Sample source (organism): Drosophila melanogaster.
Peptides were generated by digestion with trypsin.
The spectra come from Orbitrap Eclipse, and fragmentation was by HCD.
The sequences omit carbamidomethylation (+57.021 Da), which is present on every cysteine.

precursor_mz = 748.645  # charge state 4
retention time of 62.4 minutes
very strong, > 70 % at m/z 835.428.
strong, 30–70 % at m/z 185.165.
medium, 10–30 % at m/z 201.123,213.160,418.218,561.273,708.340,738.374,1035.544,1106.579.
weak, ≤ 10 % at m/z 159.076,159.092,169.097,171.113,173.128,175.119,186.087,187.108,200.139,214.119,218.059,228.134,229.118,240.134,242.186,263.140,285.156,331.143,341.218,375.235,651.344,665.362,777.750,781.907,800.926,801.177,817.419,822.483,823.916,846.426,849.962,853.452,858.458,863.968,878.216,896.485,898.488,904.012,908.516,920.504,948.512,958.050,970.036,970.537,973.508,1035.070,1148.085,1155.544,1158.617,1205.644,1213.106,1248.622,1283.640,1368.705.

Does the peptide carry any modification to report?
No, there is none to report.

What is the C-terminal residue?
Arginine (R)

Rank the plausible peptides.
IVVNAAEGVTHEFKQYVASLPSFESIR (99%)

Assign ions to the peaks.
159.08 [AS internal], 171.11 [VA internal], 173.13 [VT-CO internal], 175.12 [y1], 185.17 [a2], 186.09 [NA internal], 201.12 [VT internal], 213.16 [b2], 214.12 [VN internal], 263.14 [YV internal], 285.16 [VNA internal], 375.24 [y3], 418.22 [y7²⁺], 651.34 [y5], 738.37 [y6], 817.42 [y7-H2O], 835.43 [y7], 948.51 [y8], 1035.54 [y9], 1106.58 [y10], 1148.09 [y20²⁺], 1205.64 [y11], 1283.64 [y23²⁺], 1368.71 [y12]

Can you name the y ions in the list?
y1, y3, y5, y6, y7, y8, y9, y10, y11, y12, y20 and y23.

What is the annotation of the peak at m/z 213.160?
Ion: b2. m/z: 213.160. Corresponds to the first 2 residues (IV), charge 1+.

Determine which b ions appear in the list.
b2.